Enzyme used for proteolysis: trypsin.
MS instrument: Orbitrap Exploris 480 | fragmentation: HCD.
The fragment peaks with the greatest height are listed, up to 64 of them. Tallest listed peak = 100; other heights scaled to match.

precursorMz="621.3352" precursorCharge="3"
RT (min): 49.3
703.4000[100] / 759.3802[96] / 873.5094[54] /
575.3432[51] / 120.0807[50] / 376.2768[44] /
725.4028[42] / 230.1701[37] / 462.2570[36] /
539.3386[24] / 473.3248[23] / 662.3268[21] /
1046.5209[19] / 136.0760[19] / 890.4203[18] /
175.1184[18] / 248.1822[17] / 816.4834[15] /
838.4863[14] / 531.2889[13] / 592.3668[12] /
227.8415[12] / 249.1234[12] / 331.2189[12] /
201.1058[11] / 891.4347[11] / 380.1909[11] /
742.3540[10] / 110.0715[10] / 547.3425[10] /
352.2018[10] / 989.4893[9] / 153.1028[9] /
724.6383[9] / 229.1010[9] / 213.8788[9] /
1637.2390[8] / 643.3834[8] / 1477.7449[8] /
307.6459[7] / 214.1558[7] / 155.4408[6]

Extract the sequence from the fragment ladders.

The neutral mass calculated from the precursor m/z 621.3352 and charge 3+ is 1860.984 Da.

y series, C-terminal residue first, counted from water plus a proton (19.018):
y1 175.1184: +156.1006 = R
y? 531.2889: +356.1705 = a gap of unknown composition
y? 662.3268: +131.0379 = M
y? 759.3802: +97.0534 = P
y? 890.4203: +131.0401 = M
y? 989.4893: +99.0690 = V
Last y ion to MH+: 872.50 = a gap of unknown composition

b series, N-terminal residue first, counted from a proton (1.007):
b1 331.2189: +330.2116 = T with the terminal +229.16
b2 462.2570: +131.0381 = M
b3 575.3432: +113.0862 = L/I
b4 703.4000: +128.0568 = Q
b5 816.4834: +113.0834 = L/I
b6 873.5094: +57.0260 = G

These singly charged ions give only part of the sequence: [TMT6plex]-TMLQLGVMPM[356.1705 Da]R. L stands for leucine or isoleucine, which have the same mass.

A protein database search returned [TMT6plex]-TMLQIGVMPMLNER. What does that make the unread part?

The gap of 356.1705 is LNE, calculated 356.170.
Calculated mass 1860.983 Da; observed 1860.984 Da.

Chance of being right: 0.99
Ion assignments:
703.4000 b4
759.3802 y6
873.5094 b6
575.3432 b3
230.1701 intact tag
462.2570 b2
662.3268 y5
890.4203 y7
175.1184 y1
816.4834 b5
531.2889 y4
331.2189 b1
201.1058 int(MP-CO)
380.1909 y6²⁺
742.3540 y6-NH3
547.3425 a3
989.4893 y8
229.1010 int(MP)